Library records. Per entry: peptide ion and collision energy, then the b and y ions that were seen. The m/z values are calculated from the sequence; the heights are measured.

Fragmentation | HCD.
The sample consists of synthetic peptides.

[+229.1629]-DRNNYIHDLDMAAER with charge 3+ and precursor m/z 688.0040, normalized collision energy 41
(175.119 949) (y1)
(251.153 130) (b2^2)
(304.162 100) (y2)
(308.174 80) (b3^2)
(345.197 190) (b1)
(365.196 420) (b4^2)
(375.199 90) (y3)
(446.236 240) (y4)
(446.727 410) (b5^2)
(501.298 50) (b2)
(503.269 230) (b6^2)
(529.240 100) (y9^2)
(571.799 170) (b7^2)
(577.276 999) (y5)
(615.341 40) (b3)
(629.312 619) (b8^2)
(685.854 50) (b9^2)
(692.303 200) (y6)
(729.384 140) (b4)
(743.368 539) (b10^2)
(805.387 500) (y7)
(808.888 60) (b11^2)
(844.407 20) (b12^2)
(859.407 30) (y14^2)
(892.447 190) (b5)
(920.414 400) (y8)
(944.446 20) (b14^2)
(1005.531 120) (b6)
(1057.473 220) (y9)
(1170.557 40) (y10)

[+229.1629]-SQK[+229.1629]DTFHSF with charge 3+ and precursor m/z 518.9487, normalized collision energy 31
(166.086 80) (y1)
(253.118 80) (y2)
(390.177 40) (y3)
(445.261 20) (b2)
(459.276 180) (b4^2)
(509.800 320) (b5^2)
(583.335 999) (b6^2)
(651.864 150) (b7^2)
(1018.593 10) (b5)
(1165.662 20) (b6)

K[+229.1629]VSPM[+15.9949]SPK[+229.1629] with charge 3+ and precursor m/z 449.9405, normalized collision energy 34
(229.170 40) (b2^2)
(237.168 280) (y2^2)
(354.202 40) (y4^2)
(376.276 519) (y1)
(394.731 40) (b5^2)
(402.728 200) (y5^2)
(457.334 729) (b2)
(473.328 999) (y2)
(544.366 679) (b3)
(560.361 490) (y3)
(707.396 90) (y4)

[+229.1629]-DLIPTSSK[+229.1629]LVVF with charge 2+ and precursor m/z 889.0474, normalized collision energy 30
(265.155 10) (y2)
(345.197 270) (b1)
(458.281 549) (b2)
(571.365 999) (b3)
(603.868 20) (y9^2)
(650.897 140) (b8^2)
(668.418 10) (b4)
(707.440 310) (b9^2)
(756.974 589) (b10^2)
(769.466 20) (b5)
(806.508 470) (b11^2)
(834.565 10) (y5)
(856.498 10) (b6)
(921.597 20) (y6)
(1008.629 20) (y7)
(1109.677 10) (y8)
(1206.729 370) (y9)
(1319.814 30) (y10)
(1432.898 20) (y11)